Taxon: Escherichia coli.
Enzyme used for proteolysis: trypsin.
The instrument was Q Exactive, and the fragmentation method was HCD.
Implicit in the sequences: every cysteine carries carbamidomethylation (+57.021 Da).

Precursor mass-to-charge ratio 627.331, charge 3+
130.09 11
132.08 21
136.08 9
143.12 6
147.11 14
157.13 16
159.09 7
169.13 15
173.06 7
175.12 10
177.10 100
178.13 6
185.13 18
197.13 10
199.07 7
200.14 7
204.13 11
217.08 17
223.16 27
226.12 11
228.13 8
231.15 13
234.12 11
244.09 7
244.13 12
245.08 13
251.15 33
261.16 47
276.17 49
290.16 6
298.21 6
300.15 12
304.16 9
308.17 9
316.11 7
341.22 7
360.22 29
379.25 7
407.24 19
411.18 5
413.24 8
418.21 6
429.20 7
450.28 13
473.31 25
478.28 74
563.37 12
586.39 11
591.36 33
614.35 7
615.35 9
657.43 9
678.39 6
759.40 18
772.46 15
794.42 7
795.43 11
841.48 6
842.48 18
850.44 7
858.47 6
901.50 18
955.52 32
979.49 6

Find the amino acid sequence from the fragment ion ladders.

A neutral mass of 1878.971 Da follows from the precursor at m/z 627.331 with charge 3+.

y series, read from the C-terminus, beginning at water plus a proton (19.018):
y1 147.11: +128.09 = K
y2 261.16: +114.05 = N
y3 360.22: +99.06 = V
y4 473.31: +113.09 = L/I
y5 586.39: +113.08 = L/I
y6 657.43: +71.04 = A
y7 772.46: +115.03 = D
y8 901.50: +129.04 = E
Subtract the last y ion from the whole peptide (MH+): 978.48 = a gap (residues unknown)

b-ion ladder, read starting at the N-terminus, from a single proton (1.007):
b2 251.15: +250.14 = a gap that may be H + L/I (this step gives no order)
b3 308.17: +57.02 = G
b4 407.24: +99.07 = V
b5 478.28: +71.04 = A
b6 591.36: +113.08 = L/I
b7 678.39: +87.03 = S
b9 850.44: +172.05 = a gap that may be D + G (this step gives no order)
b10 979.49: +129.05 = E

These steps get as far as <250.14>GVALS<172.05>EEDALLVNK, leaving the gaps open. L stands for leucine or isoleucine, which have the same mass.

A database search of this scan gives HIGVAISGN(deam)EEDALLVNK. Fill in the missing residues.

Gap 250.14 -> HI (250.143)
Gap 172.05 -> GN(deam) (172.048)
Calculated mass 1878.969 Da; observed 1878.971 Da.

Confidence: almost certain
Assigned peaks:
| m/z | ion |
|---|---|
| 130.09 | y1-NH3 |
| 147.11 | y1 |
| 157.13 | int. AI-CO |
| 173.06 | int. GN(deam) |
| 185.13 | int. AI |
| 217.08 | int. N(deam)E-CO |
| 223.16 | a2 |
| 228.13 | int. GVA |
| 244.13 | y2-NH3 |
| 245.08 | int. N(deam)E |
| 251.15 | b2 |
| 261.16 | y2 |
| 290.16 | b3-H2O |
| 298.21 | int. ALL |
| 300.15 | int. DAL |
| 308.17 | b3 |
| 316.11 | int. EDA |
| 341.22 | int. IGVA |
| 360.22 | y3 |
| 379.25 | a4 |
| 407.24 | b4 |
| 413.24 | int. DALL |
| 429.20 | int. EDAL |
| 450.28 | a5 |
| 473.31 | y4 |
| 478.28 | b5 |
| 563.37 | a6 |
| 586.39 | y5 |
| 591.36 | b6 |
| 657.43 | y6 |
| 678.39 | b7 |
| 772.46 | y7 |
| 850.44 | b9 |
| 901.50 | y8 |
| 979.49 | b10 |